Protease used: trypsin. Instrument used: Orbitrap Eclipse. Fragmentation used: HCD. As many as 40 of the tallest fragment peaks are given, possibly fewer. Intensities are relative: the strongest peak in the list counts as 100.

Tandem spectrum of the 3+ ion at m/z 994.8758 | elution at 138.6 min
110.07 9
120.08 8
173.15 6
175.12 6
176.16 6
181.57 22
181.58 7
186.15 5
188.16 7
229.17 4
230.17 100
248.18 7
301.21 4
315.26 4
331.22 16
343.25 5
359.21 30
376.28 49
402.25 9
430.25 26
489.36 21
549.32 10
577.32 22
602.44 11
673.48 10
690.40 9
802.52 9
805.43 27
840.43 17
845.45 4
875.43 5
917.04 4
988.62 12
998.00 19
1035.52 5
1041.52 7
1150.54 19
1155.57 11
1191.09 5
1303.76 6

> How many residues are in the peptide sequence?
The peptide is 21 residues long.

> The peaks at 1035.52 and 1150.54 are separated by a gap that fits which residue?
The distance between the peaks is 115.02, which fits the residue mass of aspartate (D), 115.03.

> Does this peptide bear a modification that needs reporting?
Yes - a TMT 6/10/11-plex tag on the N-terminus, deamidation on N5, a TMT 6/10/11-plex tag on K9 and a TMT 6/10/11-plex tag on K21.

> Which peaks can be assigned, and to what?
376.28 (y1 +K[+229.1629]); 489.36 (y2 +I); 602.44 (y3 +L); 673.48 (y4 +A); 802.52 (y5 +E); 988.62 (y7 +SV); 1303.76 (y10 +SLD); 917.04 (y13++ +K[+229.1629]GD); 359.21 (b1 +[+229.1629]-E); 430.25 (b2 +A); 577.32 (b3 +F); 690.40 (b4 +L); 805.43 (b5 +N[+0.9840]); 1035.52 (b7 +TE); 1150.54 (b8 +D); 840.43 (b11++ +K[+229.1629]GD); 998.00 (b14++ +SLD); 1041.52 (b15++ +S); 1155.57 (b17++ +VE); 1191.09 (b18++ +A); 875.43 (b12-NH3++); 331.22 (a1); 402.25 (a2); 549.32 (a3); 120.08 (imm F); 230.17 (whole tag)

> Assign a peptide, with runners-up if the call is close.
[+229.1629]-EAFLN[+0.9840]TEDK[+229.1629]GDSLDSVEALIK[+229.1629] (0.99)